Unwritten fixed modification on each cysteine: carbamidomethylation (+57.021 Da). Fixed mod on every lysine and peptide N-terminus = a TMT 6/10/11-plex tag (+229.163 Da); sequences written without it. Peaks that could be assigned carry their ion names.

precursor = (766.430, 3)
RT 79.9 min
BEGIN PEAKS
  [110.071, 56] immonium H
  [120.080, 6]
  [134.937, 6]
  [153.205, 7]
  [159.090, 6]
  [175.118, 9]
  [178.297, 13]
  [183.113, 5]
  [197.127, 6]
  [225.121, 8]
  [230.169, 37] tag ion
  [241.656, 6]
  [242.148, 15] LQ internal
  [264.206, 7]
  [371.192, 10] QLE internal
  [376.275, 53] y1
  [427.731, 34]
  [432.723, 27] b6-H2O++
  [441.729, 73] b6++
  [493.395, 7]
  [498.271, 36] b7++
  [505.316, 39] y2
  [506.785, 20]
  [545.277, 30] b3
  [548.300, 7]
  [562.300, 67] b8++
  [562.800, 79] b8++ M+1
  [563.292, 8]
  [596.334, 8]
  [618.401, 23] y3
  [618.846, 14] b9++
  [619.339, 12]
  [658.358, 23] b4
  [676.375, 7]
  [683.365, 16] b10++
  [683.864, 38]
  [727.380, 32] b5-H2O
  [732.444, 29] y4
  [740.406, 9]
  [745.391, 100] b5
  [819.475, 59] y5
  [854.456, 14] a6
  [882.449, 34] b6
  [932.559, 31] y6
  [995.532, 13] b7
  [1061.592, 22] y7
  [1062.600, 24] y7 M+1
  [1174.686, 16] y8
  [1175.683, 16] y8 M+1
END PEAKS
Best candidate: EGEISHLQLEISNLEK [confident, 99%]
Mods: only the fixed ones | Elemental formula: C95[13C]8H171N23[15N]2O33 | Calculated mass: 2296.2680 Da | Bonds covered: 13 of 15 | Source protein: TATA element modulatory factor (Tmf1, B9EKI3) | Location: 995-1010 | Species: Mus musculus

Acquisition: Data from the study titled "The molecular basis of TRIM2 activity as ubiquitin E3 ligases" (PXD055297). Organisms in this study: Homo sapiens and Mus musculus. The study identifies ubiquitination substrates of the E3 ligase TRIM2 with ubiquitin-specific proximity labelling and TMT proteomics in transfected HEK293-T cells, maps TMEM106B ubiquitination sites and interactors, and profiles the full proteome of wild type versus TRIM2/TRIM3 double knockout mouse stem cell-derived neurons. Sample details: method: TMT isobaric labelling, high pH reversed-phase fractionation, nanoLC-MS/MS DDA; fraction: fraction 10. enzyme=trypsin. Fragmentation by HCD.